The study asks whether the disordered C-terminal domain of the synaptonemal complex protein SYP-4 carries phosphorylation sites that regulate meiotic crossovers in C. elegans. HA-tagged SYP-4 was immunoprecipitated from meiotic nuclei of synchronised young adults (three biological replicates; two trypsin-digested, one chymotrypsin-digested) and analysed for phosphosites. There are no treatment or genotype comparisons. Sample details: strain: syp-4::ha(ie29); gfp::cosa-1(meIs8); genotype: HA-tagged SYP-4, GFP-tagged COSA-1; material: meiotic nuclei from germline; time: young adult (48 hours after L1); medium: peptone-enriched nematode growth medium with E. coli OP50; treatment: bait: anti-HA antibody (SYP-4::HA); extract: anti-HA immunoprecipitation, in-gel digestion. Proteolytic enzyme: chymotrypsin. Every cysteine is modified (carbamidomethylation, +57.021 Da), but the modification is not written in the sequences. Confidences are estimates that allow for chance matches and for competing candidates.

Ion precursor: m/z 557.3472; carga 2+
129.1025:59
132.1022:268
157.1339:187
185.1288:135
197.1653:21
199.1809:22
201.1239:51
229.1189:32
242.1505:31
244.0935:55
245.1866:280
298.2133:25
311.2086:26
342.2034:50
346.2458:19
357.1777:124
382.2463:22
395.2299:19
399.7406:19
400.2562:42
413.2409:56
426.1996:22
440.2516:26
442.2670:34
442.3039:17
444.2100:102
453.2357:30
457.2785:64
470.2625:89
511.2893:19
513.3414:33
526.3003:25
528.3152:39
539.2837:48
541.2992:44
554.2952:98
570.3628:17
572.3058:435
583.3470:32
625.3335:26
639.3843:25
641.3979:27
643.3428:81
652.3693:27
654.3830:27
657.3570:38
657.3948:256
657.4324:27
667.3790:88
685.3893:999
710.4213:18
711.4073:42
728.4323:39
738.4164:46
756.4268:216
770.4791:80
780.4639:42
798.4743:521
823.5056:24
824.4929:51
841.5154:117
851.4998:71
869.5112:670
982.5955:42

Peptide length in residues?
Peptide length = 10 residues.

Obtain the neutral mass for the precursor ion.
That works out to 1112.680 Da: (m/z − 1.00728) × 2.

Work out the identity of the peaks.
132.1022 (y1+ +L); 245.1866 (y2+ +I); 457.2785 (b4+); 572.3058 (b5+ +D); 685.3893 (b6+ +I); 798.4743 (b7+ +I); 399.7406 (b7++); 869.5112 (b8+ +A); 982.5955 (b9+ +I); 298.2133 (y3-H2O+); 311.2086 (b3-H2O+); 440.2516 (b4-NH3+); 554.2952 (b5-H2O+); 667.3790 (b6-H2O+); 780.4639 (b7-H2O+); 851.4998 (b8-H2O+); 657.3948 (a6+); 770.4791 (a7+); 841.5154 (a8+); 157.1339 (internal IA-CO); 185.1288 (internal IA); 201.1239 (internal SL); 229.1189 (internal DI); 242.1505 (internal LQ); 244.0935 (internal QD); 342.2034 (internal DII); 357.1777 (internal LQD); 413.2409 (internal DIIA); 444.2100 (internal SLQD); 470.2625 (internal LQDI)

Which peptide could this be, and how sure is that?
KSLQDIIAIL [99%]

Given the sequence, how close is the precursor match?
Calculated m/z: 557.3475; error: -0.6 ppm.

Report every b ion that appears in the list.
b4, b5, b6, b7, b8 and b9.

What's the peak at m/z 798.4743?
What appears at m/z 798.4743 is b7+, namely the first 7 residues (KSLQDII), charge 1+.

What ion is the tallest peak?
For m/z 685.3893, the assignment is b6+: the first 6 residues (KSLQDI), charge 1+.